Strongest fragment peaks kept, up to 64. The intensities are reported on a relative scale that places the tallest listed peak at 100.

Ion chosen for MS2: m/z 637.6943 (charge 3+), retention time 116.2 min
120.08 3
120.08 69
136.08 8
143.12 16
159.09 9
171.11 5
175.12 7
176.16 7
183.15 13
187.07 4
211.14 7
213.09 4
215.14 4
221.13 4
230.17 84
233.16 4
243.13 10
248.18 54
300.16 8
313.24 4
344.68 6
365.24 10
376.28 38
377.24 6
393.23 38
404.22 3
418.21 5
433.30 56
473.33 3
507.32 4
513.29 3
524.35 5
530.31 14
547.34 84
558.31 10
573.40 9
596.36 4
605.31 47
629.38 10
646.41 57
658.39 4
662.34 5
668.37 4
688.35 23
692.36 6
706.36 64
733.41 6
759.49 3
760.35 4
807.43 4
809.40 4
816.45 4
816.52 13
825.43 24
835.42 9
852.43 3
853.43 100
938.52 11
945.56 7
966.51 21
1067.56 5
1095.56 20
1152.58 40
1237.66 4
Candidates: {"(+229.16)-YPDTFLEGIVNGK(+229.16)": "99%"}
Intensity explained: 81%
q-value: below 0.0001
Taxon: Mus musculus
Precursor neutral mass: 1910.061 Da
Order taken from the database: P2-D3
Ion assignments:
120.08	immonium F
136.08	immonium Y
143.12	internal GI-CO
171.11	internal GI
187.07	internal EG
213.09	internal PD
215.14	internal LE-CO
230.17	cleaved tag
243.13	internal LE
300.16	internal LEG
365.24	a1
376.28	y1
393.23	b1
433.30	y2
530.31	y3-NH3
547.34	y3
605.31	b3
629.38	y4-NH3
646.41	y4
688.35	b4-H2O
706.36	b4
759.49	y5
816.52	y6
825.43	a5
835.42	b5-H2O
853.43	b5
938.52	a6
945.56	y7
966.51	b6
1067.56	a7
1095.56	b7
1152.58	b8

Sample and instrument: Sample source (organism): Mus musculus. The sample: material: spinal cord, Triton X-100 insoluble fraction; extract: 0.5% Triton X-100 insoluble fraction. Peptides were produced with trypsin as the protease. Instrument for these spectra: Orbitrap Fusion Lumos.